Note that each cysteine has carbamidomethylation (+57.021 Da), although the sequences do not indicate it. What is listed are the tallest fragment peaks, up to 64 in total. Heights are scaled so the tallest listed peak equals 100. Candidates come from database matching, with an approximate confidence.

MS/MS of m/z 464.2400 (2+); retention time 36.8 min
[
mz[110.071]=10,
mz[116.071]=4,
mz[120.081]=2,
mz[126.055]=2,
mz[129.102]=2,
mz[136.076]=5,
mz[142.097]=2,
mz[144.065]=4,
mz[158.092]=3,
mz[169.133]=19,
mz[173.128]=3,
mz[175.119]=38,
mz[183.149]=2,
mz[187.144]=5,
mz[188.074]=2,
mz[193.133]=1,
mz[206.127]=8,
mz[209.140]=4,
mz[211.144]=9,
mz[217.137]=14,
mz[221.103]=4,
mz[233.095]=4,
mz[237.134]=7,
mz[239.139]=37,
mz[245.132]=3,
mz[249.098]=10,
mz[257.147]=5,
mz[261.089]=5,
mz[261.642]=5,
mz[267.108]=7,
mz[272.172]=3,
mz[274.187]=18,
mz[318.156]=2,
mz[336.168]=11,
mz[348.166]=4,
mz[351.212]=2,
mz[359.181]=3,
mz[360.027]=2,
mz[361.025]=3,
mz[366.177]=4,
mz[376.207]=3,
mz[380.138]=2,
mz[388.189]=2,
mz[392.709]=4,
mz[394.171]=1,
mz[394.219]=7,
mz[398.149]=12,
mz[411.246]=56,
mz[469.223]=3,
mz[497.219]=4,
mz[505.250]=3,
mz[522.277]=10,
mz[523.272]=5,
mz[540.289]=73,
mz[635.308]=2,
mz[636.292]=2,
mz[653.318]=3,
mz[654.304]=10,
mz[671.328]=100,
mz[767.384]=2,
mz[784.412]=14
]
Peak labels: 175.12 -> y1+ +R, 274.19 -> y2+ +V, 411.25 -> y3+ +H, 540.29 -> y4+ +E, 671.33 -> y5+ +M, 336.17 -> y5++, 784.41 -> y6+ +I, 392.71 -> y6++, 144.07 -> b1+ +(ac)-T, 257.15 -> b2+ +I, 388.19 -> b3+ +M, 158.09 -> y1-NH3+, 394.22 -> y3-NH3+, 522.28 -> y4-H2O+, 261.64 -> y4-H2O++, 653.32 -> y5-H2O+, 767.38 -> y6-NH3+, 239.14 -> b2-H2O+, 116.07 -> a1+, 209.14 -> int. HV-CO, 217.14 -> int. IM-CO, 233.10 -> int. ME-CO, 237.13 -> int. HV, 245.13 -> int. IM, 249.10 -> int. EH-H2O, 261.09 -> int. ME, 267.11 -> int. EH, 348.17 -> int. EHV-H2O, 366.18 -> int. EHV, 380.14 -> int. MEH-H2O, 398.15 -> int. MEH, 497.22 -> int. MEHV, 110.07 -> imm. H
Top candidate: (ac)-TIMEHVR (confident, 99%)
Calculated monoisotopic mass: 926.4644 Da | Mass error: +1.1 ppm | Order not shown by the fragments: none

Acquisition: Source species: Homo sapiens. Cleaved with trypsin. Fragmented using HCD.